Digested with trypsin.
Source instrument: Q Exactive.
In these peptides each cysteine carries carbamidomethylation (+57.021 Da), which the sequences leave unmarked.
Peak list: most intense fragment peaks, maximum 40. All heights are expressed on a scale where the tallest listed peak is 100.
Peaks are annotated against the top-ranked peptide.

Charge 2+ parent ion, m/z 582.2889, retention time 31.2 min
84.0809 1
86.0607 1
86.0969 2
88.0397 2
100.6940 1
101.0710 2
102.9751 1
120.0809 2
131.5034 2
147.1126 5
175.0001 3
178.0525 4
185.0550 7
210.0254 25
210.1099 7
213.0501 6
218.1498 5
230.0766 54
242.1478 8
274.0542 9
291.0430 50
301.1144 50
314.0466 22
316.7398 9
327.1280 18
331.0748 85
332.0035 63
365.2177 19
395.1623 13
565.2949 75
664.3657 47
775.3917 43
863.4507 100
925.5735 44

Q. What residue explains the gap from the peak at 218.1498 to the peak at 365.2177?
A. It works out to 147.0679, which fits phenylalanine (F) (residue mass 147.0684).

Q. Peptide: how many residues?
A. The peptide has 11 residues.

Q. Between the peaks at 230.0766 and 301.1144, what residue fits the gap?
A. Between the peaks lies a gap of 71.0378, matching alanine (A), for which the residue mass is 71.0371.

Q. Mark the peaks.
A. y1 +K 147.1126; y2 +A 218.1498; y3 +F 365.2177; y5 +AE 565.2949; y6 +V 664.3657; b2 +DN 230.0766; b3 +A 301.1144; y7-17 775.3917; b2-17 213.0501; a1 88.0397; imm. K-17 84.0809; imm. Q 101.0710; imm. F 120.0809

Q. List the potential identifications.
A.
1. DNAAQVAEFAK 99%

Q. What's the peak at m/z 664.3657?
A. It is y6 at m/z 664.3657: the last 6 residues (VAEFAK), charge 1+.